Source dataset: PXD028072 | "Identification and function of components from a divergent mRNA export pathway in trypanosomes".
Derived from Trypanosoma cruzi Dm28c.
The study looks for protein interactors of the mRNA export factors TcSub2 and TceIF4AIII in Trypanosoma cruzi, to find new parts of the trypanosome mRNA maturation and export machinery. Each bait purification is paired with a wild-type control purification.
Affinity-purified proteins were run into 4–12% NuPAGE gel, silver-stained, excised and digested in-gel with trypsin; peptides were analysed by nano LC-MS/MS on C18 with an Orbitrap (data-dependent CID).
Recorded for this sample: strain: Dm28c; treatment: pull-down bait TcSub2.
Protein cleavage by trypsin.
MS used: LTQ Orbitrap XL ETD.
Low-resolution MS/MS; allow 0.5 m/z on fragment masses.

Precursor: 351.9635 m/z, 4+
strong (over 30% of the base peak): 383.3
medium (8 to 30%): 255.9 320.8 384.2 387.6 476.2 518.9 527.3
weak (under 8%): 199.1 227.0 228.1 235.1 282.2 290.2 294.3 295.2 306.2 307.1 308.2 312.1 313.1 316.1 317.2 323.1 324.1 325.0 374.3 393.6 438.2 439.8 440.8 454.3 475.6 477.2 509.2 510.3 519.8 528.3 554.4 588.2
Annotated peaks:
383.3  y6++
527.3  b6
320.8  b7++
518.9  y9++
387.6  y11-H2O+++
528.3  b6 isotope
312.1  y2
227.0  b2
199.1  a2
Interpretation: LLAASAIPIKDHR
Assignment confidence: 99%
Modified residues: none
Molecular formula: C63H109N19O17
Precursor mass error: +0.0 ppm
Share of listed intensity explained: 59%
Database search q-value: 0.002
Protein: Prostaglandin F2alpha synthase (TCDM_00059, V5BT91)
Species: Trypanosoma cruzi
Observed mass: 1403.825 Da